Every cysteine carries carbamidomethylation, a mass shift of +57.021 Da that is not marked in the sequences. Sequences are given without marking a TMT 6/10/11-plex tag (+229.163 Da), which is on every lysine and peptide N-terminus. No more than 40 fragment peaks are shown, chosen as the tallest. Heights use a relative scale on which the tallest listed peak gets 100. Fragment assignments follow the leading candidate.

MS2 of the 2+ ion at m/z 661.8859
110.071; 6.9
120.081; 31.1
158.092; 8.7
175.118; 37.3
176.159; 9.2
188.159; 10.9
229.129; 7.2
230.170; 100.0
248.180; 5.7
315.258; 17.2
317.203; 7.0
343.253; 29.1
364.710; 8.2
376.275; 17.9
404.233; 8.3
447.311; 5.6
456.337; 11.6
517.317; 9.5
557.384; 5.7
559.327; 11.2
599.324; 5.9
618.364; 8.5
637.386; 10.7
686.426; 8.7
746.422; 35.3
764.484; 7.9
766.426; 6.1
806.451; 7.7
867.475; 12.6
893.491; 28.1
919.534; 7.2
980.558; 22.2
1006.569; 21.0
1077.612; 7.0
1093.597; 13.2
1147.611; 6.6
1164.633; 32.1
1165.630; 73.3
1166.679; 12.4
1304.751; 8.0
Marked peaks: 230.170: tag ion; 175.118: y1; 746.422: b5; 120.081: imm(F); 893.491: b6; 1006.569: b7; 517.317: b3; 158.092: y1-NH3; 618.364: b4; 404.233: b2; 806.451: y7; 229.129: y2-NH3; 919.534: y8; 1077.612: b8; 317.203: b1
Peptide: SSLTQFLAAR - high
Mods: only the fixed ones; Formula: C56[13C]4H100N15[15N]O17; Error: +1.2 ppm; Bonds covered: 9 of 9; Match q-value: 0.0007; Organism: Nematostella vectensis; Observed mass: 1321.757 Da; Residues the ladder does not order: none

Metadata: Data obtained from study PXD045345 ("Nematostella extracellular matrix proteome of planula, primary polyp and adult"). The sample comes from Nematostella vectensis. Sample conditions: material: decellularized mesoglea (extracellular matrix). Enzymatic digestion was performed using trypsin. Run on Q Exactive.